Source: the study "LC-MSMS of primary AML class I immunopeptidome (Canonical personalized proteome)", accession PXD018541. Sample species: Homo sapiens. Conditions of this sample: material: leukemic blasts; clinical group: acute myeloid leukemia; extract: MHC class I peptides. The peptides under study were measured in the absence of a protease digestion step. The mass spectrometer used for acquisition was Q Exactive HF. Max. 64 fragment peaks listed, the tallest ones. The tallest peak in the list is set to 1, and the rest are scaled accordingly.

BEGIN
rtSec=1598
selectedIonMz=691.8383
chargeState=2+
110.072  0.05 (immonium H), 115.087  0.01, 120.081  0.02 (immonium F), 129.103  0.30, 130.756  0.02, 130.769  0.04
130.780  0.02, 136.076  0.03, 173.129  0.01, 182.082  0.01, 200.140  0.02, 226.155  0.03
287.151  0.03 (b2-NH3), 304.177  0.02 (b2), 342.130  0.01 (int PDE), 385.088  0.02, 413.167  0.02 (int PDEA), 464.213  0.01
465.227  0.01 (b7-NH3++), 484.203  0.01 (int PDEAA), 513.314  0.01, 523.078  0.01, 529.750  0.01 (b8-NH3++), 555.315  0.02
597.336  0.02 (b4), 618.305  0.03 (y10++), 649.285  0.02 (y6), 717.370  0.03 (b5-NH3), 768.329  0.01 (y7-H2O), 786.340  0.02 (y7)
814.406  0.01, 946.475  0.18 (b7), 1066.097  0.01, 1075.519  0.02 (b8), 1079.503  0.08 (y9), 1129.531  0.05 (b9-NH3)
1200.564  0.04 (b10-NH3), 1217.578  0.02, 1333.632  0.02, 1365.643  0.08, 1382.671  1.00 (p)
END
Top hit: FRHRHPDEAAF (99%)
Formula: C62H87N21O16
Monoisotopic mass: 1381.6640 Da
Error: -1.4 ppm
Backbone bonds with an ion: 6 of 10
Species: Homo sapiens
Observed mass: 1381.662 Da